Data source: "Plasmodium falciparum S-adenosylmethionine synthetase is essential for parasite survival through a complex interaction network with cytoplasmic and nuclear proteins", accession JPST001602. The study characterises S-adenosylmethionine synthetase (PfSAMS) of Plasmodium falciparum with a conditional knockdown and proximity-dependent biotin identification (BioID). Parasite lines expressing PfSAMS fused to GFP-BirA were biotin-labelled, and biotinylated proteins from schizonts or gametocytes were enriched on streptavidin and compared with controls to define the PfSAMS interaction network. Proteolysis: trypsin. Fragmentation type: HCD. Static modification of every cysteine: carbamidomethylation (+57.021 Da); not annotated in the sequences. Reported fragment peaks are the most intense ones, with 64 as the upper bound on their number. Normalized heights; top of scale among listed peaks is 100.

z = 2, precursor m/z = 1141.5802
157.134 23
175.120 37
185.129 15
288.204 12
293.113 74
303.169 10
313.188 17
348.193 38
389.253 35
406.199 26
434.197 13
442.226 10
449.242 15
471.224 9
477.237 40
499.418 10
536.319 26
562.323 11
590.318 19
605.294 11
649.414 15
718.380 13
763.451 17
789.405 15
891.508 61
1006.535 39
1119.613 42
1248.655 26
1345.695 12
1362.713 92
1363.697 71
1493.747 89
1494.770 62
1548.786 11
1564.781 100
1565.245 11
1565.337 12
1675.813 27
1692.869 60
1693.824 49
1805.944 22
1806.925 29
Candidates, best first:
#1 ALYELQAMNELDQNLFTLR, 99%
Formula: C101H160N26O32S; Calculated mass: 2281.1413 Da; Precursor mass error: +2.0 ppm; Share of listed intensity explained: 77%; Bonds covered: 17 of 18; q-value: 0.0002; Precursor neutral mass: 2281.146 Da; Peptide ends: one end was not made by the enzyme; Stretches of unproven order: A1-L2
Identified fragments: 157.134: a2 | 175.120: y1 | 185.129: b2 | 288.204: y2 | 293.113: int(YE) | 313.188: int(LQA) | 348.193: b3 | 389.253: y3 | 406.199: int(LYE) | 449.242: a4 | 471.224: int(LDQN) | 477.237: b4 | 536.319: y4 | 562.323: a5 | 590.318: b5 | 649.414: y5 | 718.380: b6 | 763.451: y6 | 789.405: b7 | 891.508: y7 | 1006.535: y8 | 1119.613: y9 | 1248.655: y10 | 1345.695: y11-NH3 | 1362.713: y11 | 1493.747: y12 | 1564.781: y13 | 1675.813: y14-NH3 | 1692.869: y14 | 1805.944: y15